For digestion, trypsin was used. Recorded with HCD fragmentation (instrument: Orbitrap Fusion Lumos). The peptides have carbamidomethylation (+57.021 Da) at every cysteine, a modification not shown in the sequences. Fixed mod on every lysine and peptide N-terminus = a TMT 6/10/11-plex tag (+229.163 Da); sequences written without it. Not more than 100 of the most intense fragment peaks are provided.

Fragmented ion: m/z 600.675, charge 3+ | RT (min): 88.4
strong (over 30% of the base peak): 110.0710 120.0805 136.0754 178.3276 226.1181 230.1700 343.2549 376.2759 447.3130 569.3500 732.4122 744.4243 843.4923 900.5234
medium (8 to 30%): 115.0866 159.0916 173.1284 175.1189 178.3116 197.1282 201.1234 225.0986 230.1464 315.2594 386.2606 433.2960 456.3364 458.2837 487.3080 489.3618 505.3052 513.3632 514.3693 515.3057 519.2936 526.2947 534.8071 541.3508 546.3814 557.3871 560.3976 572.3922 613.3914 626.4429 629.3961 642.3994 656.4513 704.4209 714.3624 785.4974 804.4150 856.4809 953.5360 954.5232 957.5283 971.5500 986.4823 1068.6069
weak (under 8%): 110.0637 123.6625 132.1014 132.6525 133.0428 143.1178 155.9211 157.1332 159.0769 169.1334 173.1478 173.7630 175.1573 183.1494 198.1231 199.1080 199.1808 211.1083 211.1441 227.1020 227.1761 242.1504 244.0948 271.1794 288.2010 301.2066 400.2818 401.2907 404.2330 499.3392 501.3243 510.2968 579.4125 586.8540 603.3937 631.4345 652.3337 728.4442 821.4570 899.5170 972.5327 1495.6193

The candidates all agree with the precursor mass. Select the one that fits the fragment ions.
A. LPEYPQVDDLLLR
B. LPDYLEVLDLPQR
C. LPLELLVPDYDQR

LPEYPQVDDLLLR, option A. Matched fragment ions of the b and y series: 14 for A, 2 for B and 2 for C.

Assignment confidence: 0.99
Labelled peaks: 175.12 y1 | 288.20 y2 | 401.29 y3 | 514.37 y4 | 629.40 y5 | 744.42 y6 | 843.49 y7 | 971.55 y8 | 1068.61 y9 | 534.81 y9^2+ | 343.25 b1 | 569.35 b3 | 732.41 b4 | 957.53 b6 | 271.18 y2-NH3 | 953.54 y8-H2O | 954.52 y8-NH3 | 526.29 y9-NH3^2+ | 315.26 a1 | 541.35 a3 | 704.42 a4 | 136.08 immonium Y | 230.17 cleaved tag